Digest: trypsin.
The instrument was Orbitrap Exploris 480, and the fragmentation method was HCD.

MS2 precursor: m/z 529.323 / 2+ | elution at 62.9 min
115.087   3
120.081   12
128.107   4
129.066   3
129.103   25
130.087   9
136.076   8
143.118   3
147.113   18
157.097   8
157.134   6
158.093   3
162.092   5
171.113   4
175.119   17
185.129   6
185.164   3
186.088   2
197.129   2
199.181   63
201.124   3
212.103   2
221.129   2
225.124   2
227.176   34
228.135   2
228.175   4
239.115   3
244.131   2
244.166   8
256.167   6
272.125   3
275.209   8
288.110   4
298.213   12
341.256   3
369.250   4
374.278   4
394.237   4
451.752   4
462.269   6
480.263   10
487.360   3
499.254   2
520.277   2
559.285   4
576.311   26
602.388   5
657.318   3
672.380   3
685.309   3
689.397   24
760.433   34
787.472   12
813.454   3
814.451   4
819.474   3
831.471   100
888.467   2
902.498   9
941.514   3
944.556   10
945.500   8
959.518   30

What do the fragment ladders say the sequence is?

The neutral mass calculated from the precursor m/z 529.323 and charge 2+ is 1056.631 Da.

Stepping through the y ions from the C-terminus, beginning from water plus a proton (19.018):
y1 175.119: +156.101 = R
y 462.269: +287.150 = possibly M + R
y 576.311: +114.042 = N
y 689.397: +113.086 = L/I
y 760.433: +71.036 = A
y 831.471: +71.038 = A
y 944.556: +113.085 = L/I
From the last y ion to the intact peptide (MH+): 113.08 = L/I

b-ion series, N-terminus onward, starting at 1.007 (a proton):
b2 227.176: +226.169 = possibly L/I + L/I
b3 298.213: +71.037 = A
b4 369.250: +71.037 = A

Reading, N- to C-terminus: LLAALN(287.150 Da)R (unresolved stretches are given as masses). L is written for L/I.

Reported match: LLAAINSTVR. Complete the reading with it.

287.150 Da is STV, whose residues add up to 287.148.
The whole peptide comes to 1056.629 Da, against 1056.631 measured.

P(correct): 99%
Fragment annotation: y1 = 175.119, y4 = 462.269, y5 = 576.311, y6 = 689.397, y7 = 760.433, y8 = 831.471, y9 = 944.556, b2 = 227.176, b3 = 298.213, b4 = 369.250, y1-NH3 = 158.093, y5-NH3 = 559.285, y8-H2O = 813.454, y8-NH3 = 814.451, a2 = 199.181, a4 = 341.256, int. LA-CO = 157.134, int. LA = 185.129, int. TV = 201.124, int. IN = 228.135, int. LAA = 256.167